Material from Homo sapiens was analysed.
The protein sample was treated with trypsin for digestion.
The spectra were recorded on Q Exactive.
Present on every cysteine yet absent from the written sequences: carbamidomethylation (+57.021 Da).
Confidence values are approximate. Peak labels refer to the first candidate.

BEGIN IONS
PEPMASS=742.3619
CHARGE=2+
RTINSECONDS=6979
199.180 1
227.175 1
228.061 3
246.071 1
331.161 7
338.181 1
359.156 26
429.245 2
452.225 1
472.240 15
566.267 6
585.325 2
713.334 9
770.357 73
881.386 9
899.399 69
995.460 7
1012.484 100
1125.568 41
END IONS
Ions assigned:
ion	m/z
y(2) +YR	338.181
y(3) +N	452.225
y(4) +N	566.267
y(5) +F	713.334
y(6) +G	770.357
y(7) +E	899.399
y(8) +L	1012.484
y(9) +L	1125.568
b(2) +[+43.0058]-SD	246.071
b(3) +L	359.156
b(4) +L	472.240
b(5) +L	585.325
y(7)-H2O	881.386
y(8)-NH3	995.460
b(2)-H2O	228.061
a(3)	331.161
internal-LL-CO	199.180
internal-LL	227.175
Candidate peptides: {"[+43.0058]-SDLLLEGFNNYR": "90%"}
Modified residues: carbamylation on the N-terminus
Calculated monoisotopic mass: 1482.7103 Da
Mass error: -0.7 ppm
Source protein: Myosin-10 (MYH10, P35580)
Location: 297-308
Order not fixed by the main ion series: S1-D2, Y11-R12